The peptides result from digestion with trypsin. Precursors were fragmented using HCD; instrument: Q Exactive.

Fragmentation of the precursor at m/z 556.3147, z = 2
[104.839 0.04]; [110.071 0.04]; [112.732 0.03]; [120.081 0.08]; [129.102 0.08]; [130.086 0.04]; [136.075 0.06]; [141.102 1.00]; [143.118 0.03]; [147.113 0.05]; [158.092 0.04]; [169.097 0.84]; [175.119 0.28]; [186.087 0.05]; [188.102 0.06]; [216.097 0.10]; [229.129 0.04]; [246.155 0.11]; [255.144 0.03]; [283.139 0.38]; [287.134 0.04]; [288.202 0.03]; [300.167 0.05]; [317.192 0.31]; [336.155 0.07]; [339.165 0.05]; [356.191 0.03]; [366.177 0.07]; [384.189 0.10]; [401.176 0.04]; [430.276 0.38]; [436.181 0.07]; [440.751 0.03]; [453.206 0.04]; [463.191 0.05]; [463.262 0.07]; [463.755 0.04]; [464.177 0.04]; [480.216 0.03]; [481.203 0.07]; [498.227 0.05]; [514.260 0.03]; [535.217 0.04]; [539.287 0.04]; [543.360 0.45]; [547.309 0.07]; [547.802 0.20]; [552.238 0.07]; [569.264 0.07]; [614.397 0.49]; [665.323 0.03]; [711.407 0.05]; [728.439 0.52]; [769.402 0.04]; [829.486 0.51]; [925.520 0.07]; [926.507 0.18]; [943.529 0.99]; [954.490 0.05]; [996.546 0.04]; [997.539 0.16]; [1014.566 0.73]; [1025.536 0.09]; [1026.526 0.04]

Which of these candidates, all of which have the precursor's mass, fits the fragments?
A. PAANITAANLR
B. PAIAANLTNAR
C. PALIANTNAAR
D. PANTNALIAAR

Answer: D
b and y ions that find a matching peak: 5 for A, 5 for B, 6 for C and 15 for D.

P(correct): 0.99
Fragment annotation: y(1) +R 175.119, y(2) +A 246.155, y(3) +A 317.192, y(4) +I 430.276, y(5) +L 543.360, y(6) +A 614.397, y(7) +N 728.439, y(8) +T 829.486, y(9) +N 943.529, y(10) +A 1014.566, b(2) +PA 169.097, b(3) +N 283.139, b(4) +T 384.189, b(5) +N 498.227, b(6) +A 569.264, y(1)-17 158.092, y(2)-17 229.129, y(3)-17 300.167, y(7)-17 711.407, y(9)-18 925.520, y(9)-17 926.507, y(9)-18^2+ 463.262, y(9)-17^2+ 463.755, y(10)-17 997.539, b(4)-18 366.177, b(5)-18 480.216, b(5)-17 481.203, b(6)-17 552.238, b(7)-17 665.323, a(2) 141.102, a(3) 255.144, a(4) 356.191, precursor-18^2+ 547.309, precursor-17^2+ 547.802, internal AN 186.087, internal NT-28 188.102, internal NT 216.097, internal ANT 287.134, internal ANTN 401.176